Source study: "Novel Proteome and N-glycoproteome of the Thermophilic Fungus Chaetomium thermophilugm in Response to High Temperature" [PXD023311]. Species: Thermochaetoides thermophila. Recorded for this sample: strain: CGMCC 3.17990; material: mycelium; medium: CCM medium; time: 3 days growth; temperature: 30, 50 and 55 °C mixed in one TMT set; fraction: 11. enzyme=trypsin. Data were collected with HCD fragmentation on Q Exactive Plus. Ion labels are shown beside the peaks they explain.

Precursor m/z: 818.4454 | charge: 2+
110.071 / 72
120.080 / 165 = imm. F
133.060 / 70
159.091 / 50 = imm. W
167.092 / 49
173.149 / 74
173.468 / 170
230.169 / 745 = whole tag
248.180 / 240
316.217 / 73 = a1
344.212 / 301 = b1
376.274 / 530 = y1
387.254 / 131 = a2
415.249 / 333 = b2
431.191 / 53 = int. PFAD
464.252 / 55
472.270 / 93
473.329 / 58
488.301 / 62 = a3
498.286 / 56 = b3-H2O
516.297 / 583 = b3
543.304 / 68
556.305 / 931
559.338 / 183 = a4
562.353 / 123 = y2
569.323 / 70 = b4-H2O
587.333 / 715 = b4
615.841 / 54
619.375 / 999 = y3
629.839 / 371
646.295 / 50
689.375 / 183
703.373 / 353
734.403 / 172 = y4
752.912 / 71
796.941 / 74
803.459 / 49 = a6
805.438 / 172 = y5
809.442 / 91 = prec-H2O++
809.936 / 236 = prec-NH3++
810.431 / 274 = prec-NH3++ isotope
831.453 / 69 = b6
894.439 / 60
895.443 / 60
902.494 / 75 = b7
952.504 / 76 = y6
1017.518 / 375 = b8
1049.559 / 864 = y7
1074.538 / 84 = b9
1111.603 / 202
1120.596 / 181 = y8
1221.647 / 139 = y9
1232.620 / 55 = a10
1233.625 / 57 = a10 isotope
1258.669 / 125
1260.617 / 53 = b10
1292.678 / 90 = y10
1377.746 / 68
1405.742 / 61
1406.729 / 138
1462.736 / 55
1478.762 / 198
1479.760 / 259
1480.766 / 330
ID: [TMT6plex]-NATAPFADGWK[TMT6plex]
Chance of being right: 99%
Other candidates: nothing close
Mods: a TMT 6/10/11-plex tag on the N-terminus and a TMT 6/10/11-plex tag on K11
Calculated mass: 1634.8822 Da
Precursor error: -3.7 ppm
Explained intensity: 64%
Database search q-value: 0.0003
Organism: Chaetomium thermophilum
Neutral mass: 1634.876 Da